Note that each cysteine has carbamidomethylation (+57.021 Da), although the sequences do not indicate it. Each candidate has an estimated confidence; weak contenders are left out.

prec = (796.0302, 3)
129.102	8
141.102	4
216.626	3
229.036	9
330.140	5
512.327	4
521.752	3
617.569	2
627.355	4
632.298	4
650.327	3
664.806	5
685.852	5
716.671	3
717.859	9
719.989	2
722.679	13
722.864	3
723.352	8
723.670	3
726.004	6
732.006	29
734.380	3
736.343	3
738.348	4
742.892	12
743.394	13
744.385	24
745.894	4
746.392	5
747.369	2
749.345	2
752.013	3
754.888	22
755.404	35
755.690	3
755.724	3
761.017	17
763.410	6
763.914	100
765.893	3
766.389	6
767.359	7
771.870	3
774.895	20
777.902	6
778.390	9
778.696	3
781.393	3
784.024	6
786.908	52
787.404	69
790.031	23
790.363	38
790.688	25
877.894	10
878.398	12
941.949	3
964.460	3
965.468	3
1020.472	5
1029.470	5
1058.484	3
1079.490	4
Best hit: KAEGEREEEGRAEAPDKSSHSS (highly likely)
Elemental formula: C94H152N32O41
Theoretical neutral mass: 2385.0793 Da
Mass error: -4.4 ppm
Explained intensity: 17%
Protein: Microtubule-associated protein 1A (MAP1A, P78559)
Protein positions: 1911-1932
Organism: Homo sapiens
Precursor neutral mass: 2385.069 Da
Order not fixed by the main ion series: K1-E3, G4-E9, G10-E13, P15-D16, H20-S22
Peak identities: 330.140 -> y3, 632.298 -> y6, 664.806 -> y13(2+), 1029.470 -> y19(2+), 1058.484 -> b9, 736.343 -> b13(2+), 771.870 -> b14(2+), 877.894 -> b16(2+), 941.949 -> b17(2+), 1020.472 -> b19-17(2+), 790.031 -> precursor-18(3+), 790.363 -> precursor-17(3+), 878.398 -> b16(2+) isotope

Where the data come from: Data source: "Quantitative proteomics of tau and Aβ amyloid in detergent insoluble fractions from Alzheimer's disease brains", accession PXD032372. The sample comes from Homo sapiens. Recorded for this sample: material: frontal cortex; clinical group: Alzheimer's disease. The protease used was Lys-N. MS/MS on Orbitrap Eclipse, fragmentation by HCD.